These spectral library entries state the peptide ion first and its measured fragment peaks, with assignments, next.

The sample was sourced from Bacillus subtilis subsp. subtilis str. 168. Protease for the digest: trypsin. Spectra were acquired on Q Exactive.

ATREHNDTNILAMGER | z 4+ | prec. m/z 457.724
101.071: 6;
102.055: 7 = immonium E;
102.092: 7;
104.053: 17 = immonium M;
110.072: 27 = immonium H;
115.087: 8;
120.081: 49;
127.086: 7;
129.102: 24;
130.087: 17;
136.076: 15;
147.113: 27;
157.133: 12;
158.093: 12 = y1-NH3;
175.091: 5;
175.119: 52 = y1;
185.056: 5;
185.129: 6;
210.447: 14;
221.103: 5;
230.077: 27;
246.181: 6;
249.097: 8;
258.182: 6;
262.086: 10;
267.109: 5;
303.178: 8;
312.178: 58;
326.145: 5;
331.123: 6 = internal NDT;
344.156: 5 = y3-NH3;
357.249: 23;
361.182: 24 = y3;
375.234: 6;
376.235: 8;
401.287: 8;
412.686: 12 = b7^2;
427.203: 9;
448.258: 8;
463.209: 5 = b8^2;
492.224: 34 = y4;
498.220: 5;
513.279: 6;
536.210: 7;
538.298: 13;
539.299: 15;
554.223: 7;
558.245: 25;
563.261: 73 = y5;
582.393: 8;
583.399: 20;
669.449: 13;
676.340: 6 = y6;
683.273: 7;
684.440: 5;
701.285: 11;
739.439: 6;
766.425: 6;
896.528: 8;
907.397: 7 = b8-H2O;
913.560: 100;
1021.439: 26 = b9-H2O;
1039.455: 70 = b9;
1152.534: 23 = b10
Estimated confidence: secure

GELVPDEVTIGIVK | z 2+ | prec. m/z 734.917
101.072: 3;
110.072: 3;
115.087: 2;
120.081: 5;
129.103: 16 = y1-H2O;
130.087: 5 = y1-NH3;
136.076: 5;
141.066: 2;
147.113: 9 = y1;
157.098: 3;
159.077: 6 = a2;
169.134: 2 = internal VP-CO;
173.093: 4;
175.120: 3;
183.150: 2;
185.093: 2 = internal PD-CO;
185.165: 12 = internal LV-CO;
187.072: 45 = b2;
187.145: 7 = internal TI-CO;
197.129: 2 = internal VP;
199.181: 4;
200.176: 2;
201.124: 2 = internal VT;
213.087: 5 = internal PD;
213.162: 2 = internal LV;
215.139: 7 = internal TI;
226.119: 10;
241.118: 2;
243.136: 2 = internal EL;
246.182: 4 = y2;
255.135: 2;
256.131: 3;
262.140: 5;
272.161: 12 = a3;
286.138: 2;
300.156: 100 = b3;
328.223: 2;
339.204: 2;
342.129: 7 = internal PDE;
371.231: 7 = a4;
375.224: 2;
399.227: 7 = b4;
416.288: 9 = y4;
441.200: 7 = internal VPDE;
524.240: 3;
529.370: 3 = y5;
542.245: 2 = internal PDEVT;
630.420: 4 = y6;
636.313: 2;
637.328: 2;
693.337: 7;
712.349: 3;
729.488: 2 = y7;
806.419: 5;
825.427: 6;
847.409: 1;
858.532: 3 = y8;
919.502: 3;
924.509: 2;
973.554: 5 = y9;
1050.540: 3;
1070.611: 89 = y10;
1169.679: 2 = y11;
1312.641: 7
Estimated confidence: secure